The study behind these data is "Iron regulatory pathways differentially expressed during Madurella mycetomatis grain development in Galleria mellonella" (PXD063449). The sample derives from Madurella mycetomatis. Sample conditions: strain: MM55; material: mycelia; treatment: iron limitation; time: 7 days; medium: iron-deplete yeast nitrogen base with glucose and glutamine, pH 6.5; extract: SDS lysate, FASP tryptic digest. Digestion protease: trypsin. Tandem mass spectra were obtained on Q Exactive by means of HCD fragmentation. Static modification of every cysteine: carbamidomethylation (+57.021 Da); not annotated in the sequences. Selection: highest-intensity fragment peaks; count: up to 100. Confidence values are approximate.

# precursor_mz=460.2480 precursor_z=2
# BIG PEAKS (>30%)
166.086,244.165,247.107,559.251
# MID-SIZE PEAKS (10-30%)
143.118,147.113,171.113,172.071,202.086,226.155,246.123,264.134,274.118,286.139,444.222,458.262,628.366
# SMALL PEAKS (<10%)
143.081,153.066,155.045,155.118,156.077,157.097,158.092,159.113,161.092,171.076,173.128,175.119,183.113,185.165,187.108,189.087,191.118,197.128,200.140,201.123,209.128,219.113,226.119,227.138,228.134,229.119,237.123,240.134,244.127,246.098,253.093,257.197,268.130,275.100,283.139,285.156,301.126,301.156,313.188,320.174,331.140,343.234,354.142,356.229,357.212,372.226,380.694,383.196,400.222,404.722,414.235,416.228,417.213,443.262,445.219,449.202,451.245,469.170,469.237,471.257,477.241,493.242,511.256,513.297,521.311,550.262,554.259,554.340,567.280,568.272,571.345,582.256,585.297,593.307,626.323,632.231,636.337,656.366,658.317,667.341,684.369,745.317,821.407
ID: QYGIDVPK
Conf.: 99%
Mods: none; Elemental formula: C42H66N10O13; Monoisotopic mass: 918.4811 Da; Error: +0.4 ppm; Cleavages seen: 6 of 7; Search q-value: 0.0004; Protein: Succinate--CoA ligase [ADP-forming] subunit beta, mitochondrial (MMYC01_200763, A0A175WI77); Protein positions: 48-55; Species: Madurella mycetomatis; Neutral mass: 918.481 Da
Peak labels: 147.113 is y1, 226.155 is y2-H2O, 227.138 is y2-NH3, 244.165 is y2, 264.134 is a2, 274.118 is b2-H2O, 275.100 is b2-NH3, 286.139 is internal GID, 331.140 is b3-H2O, 343.234 is y3, 444.222 is b4-H2O, 449.202 is internal YGID, 451.245 is precursor-H2O++, 458.262 is y4, 559.251 is b5-H2O, 571.345 is y5, 628.366 is y6, 658.317 is b6-H2O